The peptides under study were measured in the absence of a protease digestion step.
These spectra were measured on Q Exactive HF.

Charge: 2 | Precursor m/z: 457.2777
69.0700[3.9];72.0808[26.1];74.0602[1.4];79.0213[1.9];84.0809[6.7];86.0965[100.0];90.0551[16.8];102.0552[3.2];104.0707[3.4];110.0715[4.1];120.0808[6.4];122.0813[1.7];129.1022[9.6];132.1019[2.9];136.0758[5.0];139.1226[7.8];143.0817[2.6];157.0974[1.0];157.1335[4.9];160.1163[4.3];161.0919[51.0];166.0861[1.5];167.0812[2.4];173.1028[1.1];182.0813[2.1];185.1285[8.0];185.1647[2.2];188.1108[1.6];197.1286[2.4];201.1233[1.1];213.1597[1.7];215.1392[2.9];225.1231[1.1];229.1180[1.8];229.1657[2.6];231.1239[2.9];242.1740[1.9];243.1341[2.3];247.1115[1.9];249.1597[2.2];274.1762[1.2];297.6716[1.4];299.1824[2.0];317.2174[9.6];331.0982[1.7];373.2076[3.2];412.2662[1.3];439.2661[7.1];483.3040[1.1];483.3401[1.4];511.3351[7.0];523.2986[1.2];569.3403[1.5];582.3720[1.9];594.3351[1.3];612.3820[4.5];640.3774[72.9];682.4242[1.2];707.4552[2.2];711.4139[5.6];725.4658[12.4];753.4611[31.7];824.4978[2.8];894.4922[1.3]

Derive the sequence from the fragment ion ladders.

In neutral form, the 2+ precursor at m/z 457.2777 has a mass of 912.541 Da.

y ladder (C-terminus first), start = water + proton (19.018):
y1 90.0551: +71.0373 = A
y2 161.0919: +71.0368 = A
y3 274.1762: +113.0843 = L/I
MH+ exceeds the last y ion by 639.37, corresponding to a gap, not read here

b ions: N-terminus first, starting mass one proton (1.007):
b2 143.0817: +142.0744 = possibly A + A
b3 299.1824: +156.1007 = R
b4 412.2662: +113.0838 = L/I
b5 511.3351: +99.0689 = V
b6 640.3774: +129.0423 = E
b7 753.4611: +113.0837 = L/I
b8 824.4978: +71.0367 = A
End of the b ladder to MH+ - H2O: 71.04 = A

So far the sequence reads <142.0744>RLVELAA, with masses in place of the unread parts. I and L are not distinguished.

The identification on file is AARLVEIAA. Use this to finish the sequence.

- AA: calculated 142.074, observed 142.0744
The whole peptide comes to 912.539 Da, against 912.541 measured.

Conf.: 99%
Explained peaks: imm. V 72.0808 | imm. L/I 86.0965 | y1 90.0551 | imm. E 102.0552 | b2 143.0817 | internal-IA-CO 157.1335 | y2 161.0919 | internal-IA 185.1285 | internal-LV-CO 185.1647 | internal-VE-CO 201.1233 | internal-LV 213.1597 | internal-EI-CO 215.1392 | internal-EI-H2O 225.1231 | internal-VE 229.1180 | internal-EI 243.1341 | y3 274.1762 | b3 299.1824 | b4 412.2662 | a5 483.3401 | b5 511.3351 | a6 612.3820 | b6 640.3774 | a7 725.4658 | b7 753.4611 | b8 824.4978